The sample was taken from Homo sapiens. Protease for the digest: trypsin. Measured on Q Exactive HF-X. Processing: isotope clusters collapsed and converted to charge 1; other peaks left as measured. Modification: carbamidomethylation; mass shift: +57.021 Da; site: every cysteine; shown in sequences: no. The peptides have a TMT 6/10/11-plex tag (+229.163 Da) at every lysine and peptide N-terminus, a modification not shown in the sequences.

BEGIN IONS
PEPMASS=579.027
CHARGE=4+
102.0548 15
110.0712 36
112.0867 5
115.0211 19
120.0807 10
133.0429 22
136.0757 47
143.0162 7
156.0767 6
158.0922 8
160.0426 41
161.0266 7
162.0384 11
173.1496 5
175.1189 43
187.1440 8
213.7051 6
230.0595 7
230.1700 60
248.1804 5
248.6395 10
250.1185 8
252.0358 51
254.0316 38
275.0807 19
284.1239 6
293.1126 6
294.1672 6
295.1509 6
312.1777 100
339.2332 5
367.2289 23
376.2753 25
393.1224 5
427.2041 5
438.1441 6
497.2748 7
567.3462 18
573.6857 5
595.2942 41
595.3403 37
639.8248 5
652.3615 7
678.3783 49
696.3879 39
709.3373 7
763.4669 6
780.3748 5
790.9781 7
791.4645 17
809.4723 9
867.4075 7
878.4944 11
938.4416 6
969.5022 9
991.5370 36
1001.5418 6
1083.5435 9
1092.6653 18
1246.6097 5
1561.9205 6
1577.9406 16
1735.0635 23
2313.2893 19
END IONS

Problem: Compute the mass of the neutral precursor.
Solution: 2312.079 Da, found by subtracting 1.00728 from the m/z and multiplying the difference by 4.

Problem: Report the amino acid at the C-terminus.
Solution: R = arginine.

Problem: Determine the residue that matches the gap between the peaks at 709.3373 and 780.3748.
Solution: Observed difference: 71.0375. Matching residue: alanine (A). Residue mass: 71.0371.

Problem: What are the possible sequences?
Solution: HEVTICNYEASANPADHR [0.99]

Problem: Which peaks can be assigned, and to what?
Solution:
E immonium 102.0548
H immonium 110.0712
R-NH3 immonium 112.0867
C(cam) immonium 133.0429
Y immonium 136.0757
y1-NH3 158.0922
y1 175.1189
tag ion 230.1700
b2²⁺ 248.6395
internal CN 275.0807
internal PAD 284.1239
internal YE 293.1126
y2-H2O 294.1672
y2-NH3 295.1509
y2 312.1777
a1 339.2332
b1 367.2289
y3 427.2041
internal CNY 438.1441
a3 567.3462
y5 595.2942
b3 595.3403
b4-H2O 678.3783
b4 696.3879
y6 709.3373
y7 780.3748
b5-H2O 791.4645
b5 809.4723
y8 867.4075
y9 938.4416
b6 969.5022
b7 1083.5435
b8 1246.6097

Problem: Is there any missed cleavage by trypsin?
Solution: None.

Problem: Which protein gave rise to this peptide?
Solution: PITH domain-containing protein 1 (PITHD1, Q9GZP4), residues 182 to 199.

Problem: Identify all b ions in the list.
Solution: b1, b2, b3, b4, b5, b6, b7 and b8.